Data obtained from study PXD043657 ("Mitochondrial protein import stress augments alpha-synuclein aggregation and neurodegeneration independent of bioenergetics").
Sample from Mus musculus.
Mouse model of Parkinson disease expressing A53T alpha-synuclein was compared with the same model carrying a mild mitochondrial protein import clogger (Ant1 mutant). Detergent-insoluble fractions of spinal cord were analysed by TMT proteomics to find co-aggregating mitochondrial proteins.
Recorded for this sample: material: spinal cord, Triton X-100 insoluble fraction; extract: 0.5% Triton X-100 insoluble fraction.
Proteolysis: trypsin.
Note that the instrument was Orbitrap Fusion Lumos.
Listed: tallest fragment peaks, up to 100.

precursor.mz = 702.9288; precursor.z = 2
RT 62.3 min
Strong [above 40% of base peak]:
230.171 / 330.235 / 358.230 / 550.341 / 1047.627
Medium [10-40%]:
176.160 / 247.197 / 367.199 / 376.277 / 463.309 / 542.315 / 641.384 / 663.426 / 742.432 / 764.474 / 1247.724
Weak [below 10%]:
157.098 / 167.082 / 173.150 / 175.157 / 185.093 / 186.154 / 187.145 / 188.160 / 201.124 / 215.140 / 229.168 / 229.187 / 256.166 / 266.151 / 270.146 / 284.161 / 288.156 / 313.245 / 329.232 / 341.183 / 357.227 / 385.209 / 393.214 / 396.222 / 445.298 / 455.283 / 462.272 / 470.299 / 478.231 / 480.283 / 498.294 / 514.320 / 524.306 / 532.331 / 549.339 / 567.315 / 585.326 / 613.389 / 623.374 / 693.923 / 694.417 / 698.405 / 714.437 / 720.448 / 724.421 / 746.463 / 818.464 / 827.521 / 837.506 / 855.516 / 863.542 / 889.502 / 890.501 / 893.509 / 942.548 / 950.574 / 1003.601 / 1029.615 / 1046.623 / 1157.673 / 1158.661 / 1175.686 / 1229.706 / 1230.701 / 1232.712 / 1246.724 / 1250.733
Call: [+229.1629]-QPSVTISSK[+229.1629] (very high, 99%)
Chemical formula: C56[13C]8H111N13[15N]2O19 | Calculated monoisotopic mass: 1403.8390 Da | Explained intensity: 79% | Cleavages seen: 8 of 8 | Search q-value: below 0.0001 | From protein: Neurofilament medium polypeptide (Nefm, P08553) | Location: 426-434 | Species: Mus musculus | Measured neutral mass: 1403.843 Da
Peaks accounted for: {"157.098": "internal PS-CO", "167.082": "internal PS-H2O", "185.093": "internal PS", "187.145": "internal TI-CO", "201.124": "internal VT", "215.140": "internal TI", "230.171": "whole tag", "266.151": "internal PSV-H2O", "270.146": "internal SVT-H2O", "284.161": "internal PSV", "288.156": "internal SVT", "330.235": "a1", "358.230": "b1", "376.277": "y1", "385.209": "internal PSVT", "445.298": "y2-H2O", "455.283": "b2", "463.309": "y2", "498.294": "internal PSVTI", "514.320": "a3", "532.331": "y3-H2O", "542.315": "b3", "550.341": "y3", "585.326": "internal PSVTIS", "613.389": "a4", "623.374": "b4-H2O", "641.384": "b4", "663.426": "y4", "693.923": "prec-H2O²⁺", "694.417": "prec-NH3²⁺", "714.437": "a5", "724.421": "b5-H2O", "742.432": "b5", "746.463": "y5-H2O", "764.474": "y5", "827.521": "a6", "837.506": "b6-H2O", "855.516": "b6", "863.542": "y6", "942.548": "b7", "950.574": "y7", "1029.615": "y8-H2O", "1047.627": "y8"}